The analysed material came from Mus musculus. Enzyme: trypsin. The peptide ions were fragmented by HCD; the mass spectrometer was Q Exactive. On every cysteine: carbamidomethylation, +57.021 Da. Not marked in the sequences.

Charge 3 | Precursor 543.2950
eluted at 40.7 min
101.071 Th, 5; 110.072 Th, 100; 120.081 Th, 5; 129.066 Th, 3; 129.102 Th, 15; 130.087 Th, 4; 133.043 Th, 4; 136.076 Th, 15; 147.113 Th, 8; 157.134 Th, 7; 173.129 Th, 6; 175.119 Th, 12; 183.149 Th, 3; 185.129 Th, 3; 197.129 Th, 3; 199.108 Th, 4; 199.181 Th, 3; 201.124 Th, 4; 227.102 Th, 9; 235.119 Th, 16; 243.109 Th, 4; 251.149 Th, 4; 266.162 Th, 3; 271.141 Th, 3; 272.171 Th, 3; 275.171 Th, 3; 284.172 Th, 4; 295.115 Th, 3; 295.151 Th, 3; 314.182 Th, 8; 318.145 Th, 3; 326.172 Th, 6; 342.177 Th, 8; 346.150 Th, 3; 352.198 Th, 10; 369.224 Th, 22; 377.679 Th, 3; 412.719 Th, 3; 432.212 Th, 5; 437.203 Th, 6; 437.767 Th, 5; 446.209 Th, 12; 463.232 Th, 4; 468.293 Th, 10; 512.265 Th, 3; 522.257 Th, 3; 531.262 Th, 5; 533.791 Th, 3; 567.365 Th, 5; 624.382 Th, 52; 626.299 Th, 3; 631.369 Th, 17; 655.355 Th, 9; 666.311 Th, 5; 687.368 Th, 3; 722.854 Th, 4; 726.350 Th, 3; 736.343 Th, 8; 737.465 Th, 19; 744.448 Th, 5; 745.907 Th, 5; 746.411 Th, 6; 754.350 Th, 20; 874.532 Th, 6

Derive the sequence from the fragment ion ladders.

Precursor: m/z 543.2950; charge: 3+; neutral mass: 1626.863 Da.

y ions read from the C-terminal end; the starting point is water plus a proton (19.018):
y1 175.119: +156.101 = R
y2 272.171: +97.052 = P
y3 369.224: +97.053 = P
y4 468.293: +99.069 = V
y5 567.365: +99.072 = V
y6 624.382: +57.017 = G
y7 737.465: +113.083 = L/I
y8 874.532: +137.067 = H
Taking the last y ion from MH+ leaves 753.34 = a gap, not read here

Series: b; read from: N-terminus; start: a proton (1.007):
b2 235.119: +234.112 = maybe A + Y, or F + S, or H + P; order not shown
b4 463.232: +228.113 = maybe D + L/I, or E + V, or M + P; order not shown
b5 626.299: +163.067 = Y
b6 754.350: +128.051 = Q

That gives [gap 234.112][gap 228.113]YQHLGVVPPR; these steps do not settle the rest. Each L may be isoleucine.

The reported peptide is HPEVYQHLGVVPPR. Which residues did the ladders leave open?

Gap 234.112 -> HP (234.112)
Gap 228.113 -> EV (228.111)
Calculated mass 1626.863 Da; observed 1626.863 Da.

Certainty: confident
Peak assignments: 175.119 -> y(1); 272.171 -> y(2); 369.224 -> y(3); 468.293 -> y(4); 567.365 -> y(5); 624.382 -> y(6); 737.465 -> y(7); 874.532 -> y(8); 437.767 -> y(8)^2; 745.907 -> y(13)^2; 235.119 -> b(2); 463.232 -> b(4); 626.299 -> b(5); 754.350 -> b(6); 377.679 -> b(6)^2; 446.209 -> b(7)^2; 531.262 -> b(9)^2; 352.198 -> y(3)-NH3; 346.150 -> b(3)-H2O; 736.343 -> b(6)-H2O; 437.203 -> b(7)-H2O^2; 522.257 -> b(9)-H2O^2; 197.129 -> VP internal; 199.108 -> PE-CO internal; 227.102 -> PE internal; 251.149 -> HL internal; 326.172 -> PEV internal; 101.071 -> Q immonium; 110.072 -> H immonium; 136.076 -> Y immonium; 746.411 -> y(13)^2 13C